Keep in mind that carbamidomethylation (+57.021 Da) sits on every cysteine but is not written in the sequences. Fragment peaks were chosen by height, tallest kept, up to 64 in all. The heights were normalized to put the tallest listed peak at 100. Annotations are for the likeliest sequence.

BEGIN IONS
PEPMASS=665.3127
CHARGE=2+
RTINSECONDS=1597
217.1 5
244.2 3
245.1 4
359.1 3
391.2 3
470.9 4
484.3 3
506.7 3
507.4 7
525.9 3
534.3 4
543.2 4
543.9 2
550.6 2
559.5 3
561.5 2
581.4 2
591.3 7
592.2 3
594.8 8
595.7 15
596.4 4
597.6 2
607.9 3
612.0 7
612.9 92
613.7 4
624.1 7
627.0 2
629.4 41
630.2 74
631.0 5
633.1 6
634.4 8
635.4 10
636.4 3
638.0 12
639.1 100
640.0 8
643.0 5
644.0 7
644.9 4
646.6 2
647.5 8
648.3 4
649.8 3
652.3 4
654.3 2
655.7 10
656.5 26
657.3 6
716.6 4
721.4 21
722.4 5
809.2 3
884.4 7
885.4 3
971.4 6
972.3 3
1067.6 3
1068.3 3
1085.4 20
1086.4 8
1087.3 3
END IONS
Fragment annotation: 217.1 is a2, 244.2 is y2, 245.1 is b2, 359.1 is b3, 391.2 is y3, 543.2 is y9^2, 634.4 is y5, 656.5 is precursor-18^2, 721.4 is y6, 722.4 is y6+i, 884.4 is y7, 885.4 is y7+i, 971.4 is y8, 972.3 is y8+i, 1085.4 is y9
Possible peptides: {"MINSYSENFPK": 0.99}
PTMs: none
Chemical formula: C59H88N14O19S
Theoretical neutral mass: 1328.6071 Da
Precursor error: +2.8 ppm
Bond coverage: 7 of 10
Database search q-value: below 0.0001
Protein: DNA processing protein DprA (B2M23_17780, A0AAC9W421)
Measured neutral mass: 1328.611 Da
Residues whose order the peaks leave open: M1-I2, E7-N8, P10-K11

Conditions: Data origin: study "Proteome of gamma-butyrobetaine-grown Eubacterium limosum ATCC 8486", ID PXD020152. The sample was obtained from Eubacterium limosum. The sample: strain: ATCC 8486; genome: CP019962.1; material: cells; treatment: gamma-butyrobetaine as growth substrate; dose: 50 mM; medium: defined anaerobic low salt medium. Digestion enzyme: trypsin. MS used: Orbitrap Fusion. Fragment tolerance: 0.5 m/z.